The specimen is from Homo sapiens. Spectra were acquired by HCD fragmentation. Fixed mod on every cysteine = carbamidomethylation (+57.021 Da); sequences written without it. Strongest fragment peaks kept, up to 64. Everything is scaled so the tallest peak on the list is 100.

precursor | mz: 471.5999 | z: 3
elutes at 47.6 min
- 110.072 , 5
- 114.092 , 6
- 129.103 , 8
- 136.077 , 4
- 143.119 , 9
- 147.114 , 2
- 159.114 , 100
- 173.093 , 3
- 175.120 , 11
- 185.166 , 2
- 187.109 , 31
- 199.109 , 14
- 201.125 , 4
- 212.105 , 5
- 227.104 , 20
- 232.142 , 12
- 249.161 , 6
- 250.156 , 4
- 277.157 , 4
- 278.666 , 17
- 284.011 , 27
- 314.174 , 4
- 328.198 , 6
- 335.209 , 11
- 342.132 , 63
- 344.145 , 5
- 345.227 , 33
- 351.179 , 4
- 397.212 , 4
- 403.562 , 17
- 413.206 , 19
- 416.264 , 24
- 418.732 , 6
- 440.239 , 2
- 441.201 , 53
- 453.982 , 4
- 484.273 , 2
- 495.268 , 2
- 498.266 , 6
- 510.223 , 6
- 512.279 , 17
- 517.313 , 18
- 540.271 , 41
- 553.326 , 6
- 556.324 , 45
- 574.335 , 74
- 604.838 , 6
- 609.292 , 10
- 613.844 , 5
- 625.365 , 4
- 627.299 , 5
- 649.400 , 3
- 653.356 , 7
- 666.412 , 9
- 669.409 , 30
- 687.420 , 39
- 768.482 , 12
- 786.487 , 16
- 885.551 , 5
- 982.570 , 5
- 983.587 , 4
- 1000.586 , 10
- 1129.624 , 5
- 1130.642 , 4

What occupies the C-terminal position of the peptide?
R, that is, arginine.

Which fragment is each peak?
175.120 (y_1) | 232.142 (y_2) | 345.227 (y_3) | 416.264 (y_4) | 517.313 (y_5) | 574.335 (y_6) | 687.420 (y_7) | 786.487 (y_8) | 885.551 (y_9) | 1000.586 (y_10) | 1129.624 (y_11) | 613.844 (y_12^2+) | 187.109 (b_2) | 413.206 (b_4) | 627.299 (b_6) | 328.198 (y_3-17) | 250.156 (y_5-18^2+) | 556.324 (y_6-18) | 278.666 (y_6-18^2+) | 669.409 (y_7-18) | 335.209 (y_7-18^2+) | 768.482 (y_8-18) | 982.570 (y_10-18) | 604.838 (y_12-18^2+) | 510.223 (b_5-18) | 609.292 (b_6-18) | 159.114 (a_2) | 173.093 (int(TA)) | 199.109 (int(PE-28)) | 227.104 (int(PE)) | 314.174 (int(DVV)) | 342.132 (int(PED)) | 344.145 (int(EDV)) | 441.201 (int(VPED)) | 540.271 (int(PEDVV)) | 653.356 (int(PEDVVL))

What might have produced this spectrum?
SVPEDVVLGTAIGR
Confidence in the match: 99%
Runners-up: none

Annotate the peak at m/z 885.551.
The ion observed at m/z 885.551 is y_9. It represents the last 9 residues (VVLGTAIGR), charge 1+.

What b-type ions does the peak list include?
b2, b4 and b6.

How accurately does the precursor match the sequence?
Theory gives m/z 471.5963; the error is then +7.6 ppm.

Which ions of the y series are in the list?
y1, y2, y3, y4, y5, y6, y7, y8, y9, y10, y11 and y12.